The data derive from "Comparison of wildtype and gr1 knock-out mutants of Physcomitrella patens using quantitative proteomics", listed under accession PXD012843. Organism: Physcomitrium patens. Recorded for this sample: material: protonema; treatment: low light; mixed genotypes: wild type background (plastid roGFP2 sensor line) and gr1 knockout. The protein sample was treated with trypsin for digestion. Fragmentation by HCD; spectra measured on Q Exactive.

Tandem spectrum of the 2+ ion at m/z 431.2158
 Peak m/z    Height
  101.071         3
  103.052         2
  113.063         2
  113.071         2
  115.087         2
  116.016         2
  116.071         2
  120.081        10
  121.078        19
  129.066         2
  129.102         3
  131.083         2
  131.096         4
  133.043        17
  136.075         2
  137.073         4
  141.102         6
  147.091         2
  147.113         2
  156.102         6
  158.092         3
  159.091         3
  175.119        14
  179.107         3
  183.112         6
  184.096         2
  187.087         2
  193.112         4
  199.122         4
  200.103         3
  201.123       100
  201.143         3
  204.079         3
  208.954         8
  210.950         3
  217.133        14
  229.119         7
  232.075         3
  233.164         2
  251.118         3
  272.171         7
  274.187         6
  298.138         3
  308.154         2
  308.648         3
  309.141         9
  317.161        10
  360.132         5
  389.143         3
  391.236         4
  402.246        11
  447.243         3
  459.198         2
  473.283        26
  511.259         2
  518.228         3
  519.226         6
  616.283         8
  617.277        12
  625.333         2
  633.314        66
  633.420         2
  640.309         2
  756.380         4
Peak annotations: 175.119 y1; 274.187 y2; 402.246 y3; 473.283 y4; 633.314 y5; 317.161 y5^2; 229.119 b2; 158.092 y1-NH3; 616.283 y5-NH3; 308.648 y5-NH3^2; 201.123 a2; 200.103 internal-AQ; 204.079 internal-C(+57.02)A-CO; 232.075 internal-C(+57.02)A; 360.132 internal-C(+57.02)AQ; 459.198 internal-C(+57.02)AQV; 101.071 immonium Q; 133.043 immonium C(cam)
ID: DIC(+57.02)AQVR (99%)
Modifications: carbamidomethylation on C3
Formula: C34H60N12O12S
Precursor mass error: -0.5 ppm
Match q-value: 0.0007
From protein: Uncharacterized protein (LOC112285886, A0A2K1LAP2)
Residues: 377-383
Residues whose order the peaks leave open: D1-I2